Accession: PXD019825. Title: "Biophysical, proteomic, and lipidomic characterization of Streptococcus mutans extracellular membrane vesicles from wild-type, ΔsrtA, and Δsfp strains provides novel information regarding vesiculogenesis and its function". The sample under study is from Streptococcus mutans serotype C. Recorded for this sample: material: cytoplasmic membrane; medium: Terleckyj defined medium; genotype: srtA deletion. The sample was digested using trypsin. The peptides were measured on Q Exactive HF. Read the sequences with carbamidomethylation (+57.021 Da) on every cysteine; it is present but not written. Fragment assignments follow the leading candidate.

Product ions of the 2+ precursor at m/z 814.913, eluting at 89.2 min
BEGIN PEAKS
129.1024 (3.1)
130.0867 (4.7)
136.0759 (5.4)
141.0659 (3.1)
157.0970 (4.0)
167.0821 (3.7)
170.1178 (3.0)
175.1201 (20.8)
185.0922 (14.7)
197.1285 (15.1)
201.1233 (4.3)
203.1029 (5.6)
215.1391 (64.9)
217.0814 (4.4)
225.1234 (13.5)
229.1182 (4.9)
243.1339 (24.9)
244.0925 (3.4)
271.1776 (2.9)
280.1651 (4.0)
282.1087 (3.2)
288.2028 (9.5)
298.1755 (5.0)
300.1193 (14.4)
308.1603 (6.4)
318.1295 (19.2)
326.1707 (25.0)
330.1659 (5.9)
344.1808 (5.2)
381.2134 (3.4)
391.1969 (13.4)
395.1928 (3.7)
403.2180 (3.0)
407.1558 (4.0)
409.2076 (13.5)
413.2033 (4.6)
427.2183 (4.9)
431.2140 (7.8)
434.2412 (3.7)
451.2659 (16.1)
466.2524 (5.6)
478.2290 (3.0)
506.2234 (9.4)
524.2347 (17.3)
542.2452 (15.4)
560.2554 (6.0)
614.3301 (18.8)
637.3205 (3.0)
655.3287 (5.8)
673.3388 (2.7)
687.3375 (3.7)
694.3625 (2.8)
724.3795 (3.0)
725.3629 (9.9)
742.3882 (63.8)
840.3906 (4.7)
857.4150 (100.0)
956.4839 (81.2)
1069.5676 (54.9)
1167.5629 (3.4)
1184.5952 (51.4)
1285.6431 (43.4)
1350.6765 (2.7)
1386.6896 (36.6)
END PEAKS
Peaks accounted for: 175.1201 = y_1 +R | 288.2028 = y_2 +I | 451.2659 = y_3 +Y | 614.3301 = y_4 +Y | 742.3882 = y_5 +Q | 857.4150 = y_6 +D | 956.4839 = y_7 +V | 1069.5676 = y_8 +L | 1184.5952 = y_9 +D | 1285.6431 = y_10 +T | 1386.6896 = y_11 +T | 243.1339 = b_2 +EL | 344.1808 = b_3 +T | 560.2554 = b_5 +TD | 673.3388 = b_6 +L | 271.1776 = y_2-17 | 434.2412 = y_3-17 | 725.3629 = y_5-17 | 840.3906 = y_6-17 | 1167.5629 = y_9-17 | 225.1234 = b_2-18 | 326.1707 = b_3-18 | 427.2183 = b_4-18 | 542.2452 = b_5-18 | 655.3287 = b_6-18 | 215.1391 = a_2 | 185.0922 = int(TT-18) | 201.1233 = int(DL-28) | 203.1029 = int(TT) | 217.0814 = int(TD) | 229.1182 = int(DL) | 244.0925 = int(DQ) | 300.1193 = int(TTD-18) | 318.1295 = int(TTD) | 330.1659 = int(TDL) | 407.1558 = int(DQY) | 431.2140 = int(LTTD) | 506.2234 = int(VDQY) | 136.0759 = imm. Y
Ranked matches: {"ELTTDLVDQYYIR": "99%"}
Modifications: none; Calculated mass: 1627.8094 Da; Backbone bonds with an ion: 11 of 12; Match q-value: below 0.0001; Source protein: DEAD-box ATP-dependent RNA helicase CshA (cshA, A0AAX1K0W5); Location: 208-220; Measured neutral mass: 1627.811 Da; Order taken from the database: E1-L2